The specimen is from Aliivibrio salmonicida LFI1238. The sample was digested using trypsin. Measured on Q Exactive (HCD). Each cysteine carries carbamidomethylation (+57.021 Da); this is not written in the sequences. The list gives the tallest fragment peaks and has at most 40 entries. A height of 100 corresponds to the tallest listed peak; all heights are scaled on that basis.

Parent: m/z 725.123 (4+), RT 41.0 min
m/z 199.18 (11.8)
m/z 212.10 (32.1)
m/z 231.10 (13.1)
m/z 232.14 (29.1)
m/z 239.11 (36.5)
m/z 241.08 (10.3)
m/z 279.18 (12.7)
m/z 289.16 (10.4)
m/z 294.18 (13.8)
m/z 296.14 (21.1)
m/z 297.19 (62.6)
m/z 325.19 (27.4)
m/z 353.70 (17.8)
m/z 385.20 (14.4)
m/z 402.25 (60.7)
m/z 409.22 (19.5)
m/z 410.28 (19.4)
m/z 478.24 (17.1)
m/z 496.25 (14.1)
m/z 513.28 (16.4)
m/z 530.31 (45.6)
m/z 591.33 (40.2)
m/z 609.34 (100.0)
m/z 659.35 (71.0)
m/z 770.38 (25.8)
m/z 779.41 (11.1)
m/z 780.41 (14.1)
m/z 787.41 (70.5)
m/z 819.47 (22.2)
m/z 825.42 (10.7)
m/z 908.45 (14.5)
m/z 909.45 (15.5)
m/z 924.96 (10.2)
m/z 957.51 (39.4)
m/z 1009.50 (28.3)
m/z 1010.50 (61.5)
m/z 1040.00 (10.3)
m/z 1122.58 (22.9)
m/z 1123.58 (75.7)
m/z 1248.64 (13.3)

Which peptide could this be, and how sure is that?
THGISLPLTEEVDKEYQGLQEQGLGR - 0.99

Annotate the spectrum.
232.14 (y2), 402.25 (y4), 530.31 (y5), 659.35 (y6), 787.41 (y7), 957.51 (y9), 1248.64 (y11), 924.96 (y16^2), 1040.00 (y18^2), 239.11 (b2), 296.14 (b3), 409.22 (b4), 496.25 (b5), 609.34 (b6), 353.70 (b7^2), 819.47 (b8), 825.42 (b15^2), 908.45 (b25^3), 513.28 (y5-NH3), 770.38 (y7-NH3), 385.20 (y7-H2O^2), 478.24 (b5-H2O), 591.33 (b6-H2O), 231.10 (internal-TE)